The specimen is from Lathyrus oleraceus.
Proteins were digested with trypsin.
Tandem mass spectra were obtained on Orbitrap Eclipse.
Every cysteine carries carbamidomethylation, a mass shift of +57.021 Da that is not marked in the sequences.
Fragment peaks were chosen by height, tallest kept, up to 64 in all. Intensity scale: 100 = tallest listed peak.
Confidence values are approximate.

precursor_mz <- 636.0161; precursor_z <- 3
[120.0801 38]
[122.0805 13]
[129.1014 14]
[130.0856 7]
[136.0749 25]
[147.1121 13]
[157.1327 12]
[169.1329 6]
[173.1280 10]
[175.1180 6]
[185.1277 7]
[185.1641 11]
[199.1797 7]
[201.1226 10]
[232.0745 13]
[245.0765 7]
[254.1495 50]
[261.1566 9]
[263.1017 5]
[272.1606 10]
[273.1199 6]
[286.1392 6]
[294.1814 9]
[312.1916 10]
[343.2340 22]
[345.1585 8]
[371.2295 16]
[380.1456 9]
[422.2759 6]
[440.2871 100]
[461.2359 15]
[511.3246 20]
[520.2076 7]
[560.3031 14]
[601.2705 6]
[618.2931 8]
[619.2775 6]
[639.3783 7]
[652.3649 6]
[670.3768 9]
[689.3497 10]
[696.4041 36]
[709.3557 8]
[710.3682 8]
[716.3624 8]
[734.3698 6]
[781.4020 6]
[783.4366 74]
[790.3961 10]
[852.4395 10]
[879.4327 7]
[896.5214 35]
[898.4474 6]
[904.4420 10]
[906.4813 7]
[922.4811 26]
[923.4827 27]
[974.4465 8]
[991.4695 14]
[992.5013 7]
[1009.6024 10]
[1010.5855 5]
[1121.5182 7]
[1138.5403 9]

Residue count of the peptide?
Residues: 18.

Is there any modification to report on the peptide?
No modification to report.

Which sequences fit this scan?
ASLVFSEYLLSGQAPPVK - firm

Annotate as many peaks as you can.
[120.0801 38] [imm(F)]
[122.0805 13] [?]
[129.1014 14] [y1-H2O]
[130.0856 7] [y1-NH3]
[136.0749 25] [imm(Y)]
[147.1121 13] [y1]
[157.1327 12] [?]
[169.1329 6] [?]
[173.1280 10] [internal SL-CO]
[175.1180 6] [?]
[185.1277 7] [?]
[185.1641 11] [?]
[199.1797 7] [?]
[201.1226 10] [internal SL]
[232.0745 13] [?]
[245.0765 7] [?]
[254.1495 50] [b3-H2O]
[261.1566 9] [?]
[263.1017 5] [?]
[272.1606 10] [b3]
[273.1199 6] [internal SGQ]
[286.1392 6] [?]
[294.1814 9] [internal PPV]
[312.1916 10] [?]
[343.2340 22] [y3]
[345.1585 8] [?]
[371.2295 16] [b4]
[380.1456 9] [internal SEY]
[422.2759 6] [y4-H2O]
[440.2871 100] [y4]
[461.2359 15] [?]
[511.3246 20] [y5]
[520.2076 7] [?]
[560.3031 14] [?]
[601.2705 6] [?]
[618.2931 8] [?]
[619.2775 6] [?]
[639.3783 7] [y6]
[652.3649 6] [?]
[670.3768 9] [?]
[689.3497 10] [?]
[696.4041 36] [y7]
[709.3557 8] [?]
[710.3682 8] [?]
[716.3624 8] [b7-H2O]
[734.3698 6] [b7]
[781.4020 6] [?]
[783.4366 74] [y8]
[790.3961 10] [?]
[852.4395 10] [?]
[879.4327 7] [b8-H2O]
[896.5214 35] [y9]
[898.4474 6] [?]
[904.4420 10] [?]
[906.4813 7] [?]
[922.4811 26] [?]
[923.4827 27] [?]
[974.4465 8] [?]
[991.4695 14] [?]
[992.5013 7] [b9-H2O]
[1009.6024 10] [y10]
[1010.5855 5] [?]
[1121.5182 7] [?]
[1138.5403 9] [?]